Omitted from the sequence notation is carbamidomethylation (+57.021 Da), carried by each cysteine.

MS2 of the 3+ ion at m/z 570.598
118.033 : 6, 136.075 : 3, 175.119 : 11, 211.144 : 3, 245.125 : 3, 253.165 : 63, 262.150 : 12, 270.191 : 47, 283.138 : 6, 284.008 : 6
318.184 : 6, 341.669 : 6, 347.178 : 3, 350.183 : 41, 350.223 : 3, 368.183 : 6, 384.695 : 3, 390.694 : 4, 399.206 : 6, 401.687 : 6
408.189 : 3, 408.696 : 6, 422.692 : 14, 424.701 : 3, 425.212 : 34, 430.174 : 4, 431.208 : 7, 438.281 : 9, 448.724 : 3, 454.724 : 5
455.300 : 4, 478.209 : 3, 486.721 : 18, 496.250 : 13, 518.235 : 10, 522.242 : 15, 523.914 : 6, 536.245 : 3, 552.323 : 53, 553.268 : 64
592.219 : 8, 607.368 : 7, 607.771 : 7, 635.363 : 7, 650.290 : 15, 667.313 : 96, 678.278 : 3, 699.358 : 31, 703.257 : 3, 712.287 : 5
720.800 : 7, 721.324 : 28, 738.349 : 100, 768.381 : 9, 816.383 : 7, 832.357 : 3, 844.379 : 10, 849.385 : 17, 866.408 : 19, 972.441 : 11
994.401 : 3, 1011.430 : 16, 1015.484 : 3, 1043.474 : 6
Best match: LRPAN(+0.98)MCQANGAYSR, 99%
Formula: C69H112N24O23S2
Matched intensity: 69%
Bond coverage: 10 of 14
Source protein: UPF0193 protein EVG1 (C22orf23, Q9BZE7)
Organism: Homo sapiens
Measured neutral mass: 1708.772 Da
Fragment annotation:
m/z 136.075: imm(Y)
m/z 175.119: y1+
m/z 245.125: y2-NH3+
m/z 253.165: b2-NH3+
m/z 262.150: y2+
m/z 270.191: b2+
m/z 408.189: y3-NH3+
m/z 422.692: b7++
m/z 424.701: y8-H2O++
m/z 425.212: y3+
m/z 438.281: b4+
m/z 478.209: b8-NH3++
m/z 486.721: b8++
m/z 496.250: y4+
m/z 522.242: b9++
m/z 536.245: y5-NH3+
m/z 553.268: y5+
m/z 607.771: b11++
m/z 650.290: y6-NH3+
m/z 667.313: y6+
m/z 712.287: y13-NH3++
m/z 720.800: y13++
m/z 721.324: y7-NH3+
m/z 738.349: y7+
m/z 816.383: a7+
m/z 844.379: b7+
m/z 849.385: y8-NH3+
m/z 866.408: y8+
m/z 972.441: b8+
m/z 1015.484: a9+
m/z 1043.474: b9+

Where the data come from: The sample originates from Homo sapiens. The data were collected using HCD fragmentation.